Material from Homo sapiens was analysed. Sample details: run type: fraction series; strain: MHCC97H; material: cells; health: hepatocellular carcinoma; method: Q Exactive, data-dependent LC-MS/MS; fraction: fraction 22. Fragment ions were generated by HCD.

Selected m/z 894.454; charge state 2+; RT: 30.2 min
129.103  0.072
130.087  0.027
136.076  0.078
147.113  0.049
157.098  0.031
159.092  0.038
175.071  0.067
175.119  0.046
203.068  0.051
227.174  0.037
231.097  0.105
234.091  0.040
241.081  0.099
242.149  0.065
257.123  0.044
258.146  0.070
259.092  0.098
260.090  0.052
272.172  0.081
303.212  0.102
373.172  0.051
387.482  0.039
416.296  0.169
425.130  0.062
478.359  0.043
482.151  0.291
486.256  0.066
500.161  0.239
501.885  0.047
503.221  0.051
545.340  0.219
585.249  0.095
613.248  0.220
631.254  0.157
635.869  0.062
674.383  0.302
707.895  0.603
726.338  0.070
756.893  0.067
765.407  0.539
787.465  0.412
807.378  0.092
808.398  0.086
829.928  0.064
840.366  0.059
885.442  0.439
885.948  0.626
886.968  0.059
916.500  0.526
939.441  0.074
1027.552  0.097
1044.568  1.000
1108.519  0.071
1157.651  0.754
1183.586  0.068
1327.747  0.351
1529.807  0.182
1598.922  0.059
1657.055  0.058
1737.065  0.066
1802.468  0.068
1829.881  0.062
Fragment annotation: 129.103 is y1-H2O; 130.087 is y1-NH3; 147.113 is y1; 227.174 is internal LL; 231.097 is a2; 241.081 is b2-H2O; 242.149 is internal LQ; 258.146 is internal SGL; 259.092 is b2; 303.212 is y2; 373.172 is internal N(deam)SGL; 416.296 is y3; 500.161 is b5-H2O; 545.340 is y4; 613.248 is b6-H2O; 631.254 is b6; 635.869 is y10++; 674.383 is y5; 707.895 is y12++; 726.338 is b7-H2O; 756.893 is y13-NH3++; 765.407 is y13++; 787.465 is y6; 829.928 is y14++; 885.442 is parent-H2O++; 885.948 is parent-NH3++; 916.500 is y7; 1027.552 is y8-NH3; 1044.568 is y8; 1157.651 is y9; 1327.747 is y11; 1529.807 is y13
Call: EEN(deam)SGLLQELEELRK, 0.99
Monoisotopic mass: 1786.8949 Da | Share of listed intensity explained: 79% | Organism: Homo sapiens | Observed mass: 1786.893 Da | Stretches of unproven order: none